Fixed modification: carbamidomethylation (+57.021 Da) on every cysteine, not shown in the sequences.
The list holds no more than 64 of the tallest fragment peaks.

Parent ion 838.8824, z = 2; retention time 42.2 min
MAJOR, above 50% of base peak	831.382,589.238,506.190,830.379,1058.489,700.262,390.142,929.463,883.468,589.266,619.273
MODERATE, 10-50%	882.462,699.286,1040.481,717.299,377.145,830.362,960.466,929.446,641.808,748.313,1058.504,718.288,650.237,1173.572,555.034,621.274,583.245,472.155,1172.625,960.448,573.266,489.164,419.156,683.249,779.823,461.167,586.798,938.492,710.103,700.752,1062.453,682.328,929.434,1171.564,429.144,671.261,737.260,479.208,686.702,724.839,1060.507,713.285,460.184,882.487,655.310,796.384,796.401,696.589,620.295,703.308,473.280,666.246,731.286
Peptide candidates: {"DNFELEVLQAQY(+79.97)K": "99%"}
Molecular formula: C72H110N17O27P; Calculated monoisotopic mass: 1675.7495 Da; Intensity explained: 40%; Bond coverage: 8 of 12; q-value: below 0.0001; Taxon: Homo sapiens; Precursor neutral mass: 1675.750 Da; Stretches of unproven order: D1-F3, A10-Q11, Y12-K13
Interpreted peaks: 377.15 is b3; 390.14 is y2; 489.16 is b4-NH3; 506.19 is b4; 589.24 is y4; 619.27 is b5; 641.81 is y10-H2O++; 700.26 is y5-NH3; 717.30 is y5; 731.29 is b6-NH3; 748.31 is b6; 830.36 is parent-NH3++; 830.38 is y6; 929.45 is y7; 960.47 is b8; 1040.48 is y8-H2O; 1058.49 is y8; 1171.56 is y9

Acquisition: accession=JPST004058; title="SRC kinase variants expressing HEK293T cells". The analysed material came from Homo sapiens. Sample details: strain: HEK293T; material: cell lysate; extract: TiO2 phosphopeptide enrichment. Protease: trypsin.